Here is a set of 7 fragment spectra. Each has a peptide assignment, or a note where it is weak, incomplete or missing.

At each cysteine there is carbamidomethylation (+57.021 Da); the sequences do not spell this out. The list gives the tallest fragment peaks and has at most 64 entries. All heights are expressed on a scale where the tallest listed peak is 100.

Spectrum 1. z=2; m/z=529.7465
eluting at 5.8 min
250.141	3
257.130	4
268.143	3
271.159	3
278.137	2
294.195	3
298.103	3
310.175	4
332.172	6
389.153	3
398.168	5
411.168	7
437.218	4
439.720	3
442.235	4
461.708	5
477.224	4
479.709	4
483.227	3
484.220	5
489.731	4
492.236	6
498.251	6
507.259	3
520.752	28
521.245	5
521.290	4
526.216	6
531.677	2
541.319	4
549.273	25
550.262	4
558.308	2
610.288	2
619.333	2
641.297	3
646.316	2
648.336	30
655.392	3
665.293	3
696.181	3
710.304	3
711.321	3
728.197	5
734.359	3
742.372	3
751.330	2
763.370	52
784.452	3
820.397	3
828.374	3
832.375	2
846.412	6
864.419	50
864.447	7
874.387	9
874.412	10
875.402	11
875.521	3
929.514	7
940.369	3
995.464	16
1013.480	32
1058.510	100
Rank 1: no peptide assigned

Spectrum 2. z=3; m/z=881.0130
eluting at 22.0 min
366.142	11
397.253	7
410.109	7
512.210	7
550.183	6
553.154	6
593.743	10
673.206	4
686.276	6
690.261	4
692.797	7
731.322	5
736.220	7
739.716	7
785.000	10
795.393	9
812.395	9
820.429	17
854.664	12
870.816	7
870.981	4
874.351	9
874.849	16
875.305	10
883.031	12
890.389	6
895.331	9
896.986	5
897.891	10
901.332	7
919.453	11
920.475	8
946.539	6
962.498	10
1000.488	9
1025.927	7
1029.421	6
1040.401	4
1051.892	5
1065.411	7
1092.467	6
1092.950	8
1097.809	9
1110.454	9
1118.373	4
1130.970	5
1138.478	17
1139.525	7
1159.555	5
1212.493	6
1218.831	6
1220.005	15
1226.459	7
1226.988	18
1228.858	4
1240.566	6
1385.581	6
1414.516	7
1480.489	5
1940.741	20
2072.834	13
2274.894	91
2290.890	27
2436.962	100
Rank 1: none found

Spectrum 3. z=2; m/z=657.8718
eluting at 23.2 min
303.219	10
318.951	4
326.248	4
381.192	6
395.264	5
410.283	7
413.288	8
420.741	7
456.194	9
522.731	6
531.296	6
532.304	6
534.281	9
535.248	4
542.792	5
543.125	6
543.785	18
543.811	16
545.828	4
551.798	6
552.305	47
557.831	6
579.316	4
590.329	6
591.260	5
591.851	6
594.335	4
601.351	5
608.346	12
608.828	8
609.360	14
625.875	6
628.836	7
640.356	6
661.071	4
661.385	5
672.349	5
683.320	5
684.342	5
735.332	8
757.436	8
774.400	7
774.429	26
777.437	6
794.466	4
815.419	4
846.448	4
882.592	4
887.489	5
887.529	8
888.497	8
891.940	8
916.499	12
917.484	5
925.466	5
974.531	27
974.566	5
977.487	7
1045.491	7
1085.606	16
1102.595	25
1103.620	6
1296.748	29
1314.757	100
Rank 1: VLQSLDQEVRK [highly likely]
PTMs: none | Formula: C56H99N17O19 | Cleavages seen: 6 of 10
Peak identities: 303.219 [y2], 542.792 [y9-H2O 2+], 551.798 [y9 2+], 608.346 [y10 2+], 774.400 [y6], 887.489 [y7], 974.531 [y8], 1102.595 [y9]

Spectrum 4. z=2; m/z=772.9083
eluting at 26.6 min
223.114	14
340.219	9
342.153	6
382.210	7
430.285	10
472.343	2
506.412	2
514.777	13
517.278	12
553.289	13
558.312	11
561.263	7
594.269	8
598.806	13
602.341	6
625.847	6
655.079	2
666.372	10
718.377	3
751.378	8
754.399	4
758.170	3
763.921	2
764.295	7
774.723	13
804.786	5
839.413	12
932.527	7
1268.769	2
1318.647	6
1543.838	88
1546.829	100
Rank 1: (-17.03)-QNLLTLQNVESFR [less likely]
Peak identities: 553.289 [b5], 666.372 [b6], 751.378 [y6]

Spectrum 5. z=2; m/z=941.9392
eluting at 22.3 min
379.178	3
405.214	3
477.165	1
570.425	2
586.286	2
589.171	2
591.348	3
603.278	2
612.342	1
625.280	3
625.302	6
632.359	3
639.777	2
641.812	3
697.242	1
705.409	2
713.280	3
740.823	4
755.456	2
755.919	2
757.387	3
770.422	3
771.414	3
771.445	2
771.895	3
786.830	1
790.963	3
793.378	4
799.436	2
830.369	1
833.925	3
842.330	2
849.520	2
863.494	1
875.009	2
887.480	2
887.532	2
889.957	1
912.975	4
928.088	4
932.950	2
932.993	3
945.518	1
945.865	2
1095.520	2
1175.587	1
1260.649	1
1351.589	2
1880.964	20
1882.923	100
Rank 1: none found

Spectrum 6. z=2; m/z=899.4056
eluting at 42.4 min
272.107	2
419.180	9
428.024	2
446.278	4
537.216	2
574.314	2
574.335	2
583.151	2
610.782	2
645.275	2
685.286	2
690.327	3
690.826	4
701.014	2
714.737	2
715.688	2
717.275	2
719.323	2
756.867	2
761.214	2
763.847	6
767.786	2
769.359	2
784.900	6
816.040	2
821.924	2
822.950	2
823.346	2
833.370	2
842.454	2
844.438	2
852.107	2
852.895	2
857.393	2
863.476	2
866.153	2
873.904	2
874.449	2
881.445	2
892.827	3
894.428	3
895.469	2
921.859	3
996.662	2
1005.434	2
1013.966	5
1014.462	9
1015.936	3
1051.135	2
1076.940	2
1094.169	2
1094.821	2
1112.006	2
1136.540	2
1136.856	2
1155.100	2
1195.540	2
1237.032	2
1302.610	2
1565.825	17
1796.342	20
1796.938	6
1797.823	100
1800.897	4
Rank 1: unassigned

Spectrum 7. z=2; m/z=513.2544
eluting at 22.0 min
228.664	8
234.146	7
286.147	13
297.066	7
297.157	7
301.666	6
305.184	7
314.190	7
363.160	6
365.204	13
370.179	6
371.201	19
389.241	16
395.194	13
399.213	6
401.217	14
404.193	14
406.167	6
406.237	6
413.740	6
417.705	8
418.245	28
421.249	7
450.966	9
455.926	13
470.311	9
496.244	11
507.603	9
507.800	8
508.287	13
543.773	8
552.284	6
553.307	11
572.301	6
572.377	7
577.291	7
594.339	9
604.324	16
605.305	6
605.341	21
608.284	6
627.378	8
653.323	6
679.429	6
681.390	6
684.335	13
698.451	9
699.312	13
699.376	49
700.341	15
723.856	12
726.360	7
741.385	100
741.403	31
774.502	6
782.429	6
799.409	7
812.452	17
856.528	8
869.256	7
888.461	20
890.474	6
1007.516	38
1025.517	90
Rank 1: HFHWSVGR [more likely than not]
Peak identities: 314.190 [y3-NH3], 371.201 [y6 2+], 401.217 [y4-NH3], 404.193 [b3-H2O], 418.245 [y4], 604.324 [y5], 608.284 [b4], 741.385 [y6], 888.461 [y7], 1025.517 [precursor]

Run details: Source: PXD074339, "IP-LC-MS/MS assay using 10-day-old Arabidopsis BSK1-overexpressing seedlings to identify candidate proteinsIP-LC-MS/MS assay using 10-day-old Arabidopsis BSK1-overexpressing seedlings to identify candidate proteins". Source organism: Arabidopsis thaliana. The study seeks proteins that interact with the kinase BSK1 in Arabidopsis. Experimental condition: material: seedlings; time: 10 days; extract: anti-GFP immunoprecipitation. Proteins were digested with trypsin. For these measurements the instrument was timsTOF Pro and fragmentation was done by CID.